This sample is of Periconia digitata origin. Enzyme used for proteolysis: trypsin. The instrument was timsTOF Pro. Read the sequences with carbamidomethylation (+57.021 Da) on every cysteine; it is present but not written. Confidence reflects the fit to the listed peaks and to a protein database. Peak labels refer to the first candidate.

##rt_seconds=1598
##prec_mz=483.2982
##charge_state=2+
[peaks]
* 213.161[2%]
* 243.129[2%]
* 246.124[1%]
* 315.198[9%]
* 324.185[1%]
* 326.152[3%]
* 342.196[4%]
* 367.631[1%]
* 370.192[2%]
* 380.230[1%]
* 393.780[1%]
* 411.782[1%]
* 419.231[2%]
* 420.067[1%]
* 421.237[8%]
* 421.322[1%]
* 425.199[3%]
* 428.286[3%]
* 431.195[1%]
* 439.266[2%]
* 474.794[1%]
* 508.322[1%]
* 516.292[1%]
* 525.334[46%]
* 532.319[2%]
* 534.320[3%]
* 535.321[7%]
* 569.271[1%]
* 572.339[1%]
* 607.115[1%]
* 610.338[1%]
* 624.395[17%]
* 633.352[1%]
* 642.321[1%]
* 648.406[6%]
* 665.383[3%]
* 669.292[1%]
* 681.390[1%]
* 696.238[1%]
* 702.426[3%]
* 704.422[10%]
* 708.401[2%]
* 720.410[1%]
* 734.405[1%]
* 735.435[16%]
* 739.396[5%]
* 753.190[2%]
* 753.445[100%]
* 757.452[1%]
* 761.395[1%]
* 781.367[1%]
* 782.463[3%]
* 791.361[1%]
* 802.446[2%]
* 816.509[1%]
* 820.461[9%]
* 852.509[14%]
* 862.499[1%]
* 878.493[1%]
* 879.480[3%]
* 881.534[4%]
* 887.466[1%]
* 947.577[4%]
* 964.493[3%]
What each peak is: 315.20 is y(3)+, 428.29 is y(4)+, 525.33 is y(5)+, 624.40 is y(6)+, 753.45 is y(7)+, 852.51 is y(8)+, 213.16 is b(2)+, 342.20 is b(3)+, 508.32 is y(5)-NH3+, 735.44 is y(7)-H2O+, 324.19 is b(3)-H2O+, 474.79 is parent-NH3++
Assignment: LVEVPLPAK, 99%
Error: -14.4 ppm
Intensity explained: 63%
Cleavages seen: 6 of 8
Protein: Methyltransferase domain-containing protein (PDIGIT_LOCUS2293, A0A9W4U586)
Organism: Periconia digitata
Peptide ends: one end was not made by the enzyme